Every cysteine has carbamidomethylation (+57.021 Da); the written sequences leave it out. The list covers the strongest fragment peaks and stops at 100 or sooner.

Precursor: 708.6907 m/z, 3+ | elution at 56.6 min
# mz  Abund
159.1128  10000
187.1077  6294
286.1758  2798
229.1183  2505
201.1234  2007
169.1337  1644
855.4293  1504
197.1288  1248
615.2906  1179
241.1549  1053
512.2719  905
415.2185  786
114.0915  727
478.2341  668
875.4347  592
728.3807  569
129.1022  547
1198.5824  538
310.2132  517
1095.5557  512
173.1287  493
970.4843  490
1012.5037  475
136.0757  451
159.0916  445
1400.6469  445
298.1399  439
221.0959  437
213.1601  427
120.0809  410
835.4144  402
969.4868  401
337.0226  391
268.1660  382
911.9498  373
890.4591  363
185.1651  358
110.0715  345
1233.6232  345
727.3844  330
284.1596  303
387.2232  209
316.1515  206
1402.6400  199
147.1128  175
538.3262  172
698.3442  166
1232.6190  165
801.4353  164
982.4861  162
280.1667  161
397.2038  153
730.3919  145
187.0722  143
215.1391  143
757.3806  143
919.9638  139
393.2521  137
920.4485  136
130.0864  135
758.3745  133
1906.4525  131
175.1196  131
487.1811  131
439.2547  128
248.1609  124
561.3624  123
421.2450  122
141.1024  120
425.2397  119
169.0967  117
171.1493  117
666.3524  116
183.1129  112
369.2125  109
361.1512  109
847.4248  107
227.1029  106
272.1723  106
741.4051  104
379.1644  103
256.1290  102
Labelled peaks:
y2 +MA 221.0959
y4 +GT 379.1644
y5 +V 478.2341
y6 +H 615.2906
y7 +L 728.3807
y8 +F 875.4347
y9 +H 1012.5037
y10 +W 1198.5824
y12 +SD 1400.6469
y15²⁺ +PVL 855.4293
y17²⁺ +VE 969.4868
b2 +SV 187.1077
b3 +V 286.1758
b4 +E 415.2185
b5 +P 512.2719
y4-H2O 361.1512
b2-H2O 169.0967
b3-H2O 268.1660
b4-H2O 397.2038
a2 159.1128
a4 387.2232
PV-CO internal 169.1337
LS-CO internal 173.1287
LS-H2O internal 183.1129
VL-CO internal 185.1651
PV internal 197.1288
LS internal 201.1234
VL internal 213.1601
EP internal 227.1029
VE internal 229.1183
LSD-H2O internal 298.1399
PVL internal 310.2132
LSD internal 316.1515
VVEP internal 425.2397
EPVL internal 439.2547
immonium H 110.0715
immonium F 120.0809
immonium W 159.0916
Top candidate: SVVEPVLSDWHFLHVGTMA, high
Share of listed intensity explained: 79%
Backbone bonds with an ion: 13 of 18
Organism: Homo sapiens
Neutral mass: 2123.050 Da
Residues whose order the peaks leave open: S1-V2, V6-L7, S8-D9, G16-T17, M18-A19

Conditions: This sample is of Homo sapiens origin. Fragmentation mode: HCD.